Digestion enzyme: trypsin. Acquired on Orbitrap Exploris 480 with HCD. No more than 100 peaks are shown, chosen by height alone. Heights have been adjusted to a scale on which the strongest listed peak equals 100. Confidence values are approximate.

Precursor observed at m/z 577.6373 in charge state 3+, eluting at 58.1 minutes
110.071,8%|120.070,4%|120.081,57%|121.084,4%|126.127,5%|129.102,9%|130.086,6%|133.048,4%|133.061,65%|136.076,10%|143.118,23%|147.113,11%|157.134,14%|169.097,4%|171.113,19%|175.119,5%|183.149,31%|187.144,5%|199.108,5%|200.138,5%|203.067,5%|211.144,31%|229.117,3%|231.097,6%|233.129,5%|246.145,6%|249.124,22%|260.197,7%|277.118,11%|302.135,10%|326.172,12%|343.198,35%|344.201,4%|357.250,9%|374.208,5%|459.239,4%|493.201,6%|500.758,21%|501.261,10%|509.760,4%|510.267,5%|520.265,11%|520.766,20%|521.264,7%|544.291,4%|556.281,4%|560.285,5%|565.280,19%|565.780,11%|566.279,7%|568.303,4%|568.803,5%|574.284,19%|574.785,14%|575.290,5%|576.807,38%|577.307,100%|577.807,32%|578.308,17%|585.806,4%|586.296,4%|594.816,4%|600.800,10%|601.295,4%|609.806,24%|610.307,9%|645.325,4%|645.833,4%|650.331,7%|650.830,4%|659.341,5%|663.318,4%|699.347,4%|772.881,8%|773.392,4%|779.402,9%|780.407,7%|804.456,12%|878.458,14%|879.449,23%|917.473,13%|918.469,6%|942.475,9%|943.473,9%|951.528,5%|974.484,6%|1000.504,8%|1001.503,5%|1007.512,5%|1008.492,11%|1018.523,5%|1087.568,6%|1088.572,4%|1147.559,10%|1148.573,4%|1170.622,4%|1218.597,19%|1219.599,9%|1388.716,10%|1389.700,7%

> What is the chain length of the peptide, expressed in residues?
16 residues long.

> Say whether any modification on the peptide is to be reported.
None.

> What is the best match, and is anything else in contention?
VAPEEHPTLLTEAPLN (secure, 99%)

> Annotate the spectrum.
* 110.071 = imm(H)
* 133.061 = y1
* 143.118 = a2
* 171.113 = b2
* 229.117 = y2-NH3
* 246.145 = y2
* 302.135 = internal TEA
* 326.172 = y3-NH3
* 343.198 = y3
* 344.201 = y3+i
* 493.201 = internal PEEH
* 544.291 = b10(2+)
* 585.806 = b11-H2O(2+)
* 594.816 = b11(2+)
* 650.331 = b12-H2O(2+)
* 650.830 = b12-H2O(2+)+i
* 659.341 = b12(2+)
* 663.318 = b6
* 974.484 = b9
* 1087.568 = b10
* 1088.572 = b10+i
* 1170.622 = b11-H2O
* 1388.716 = b13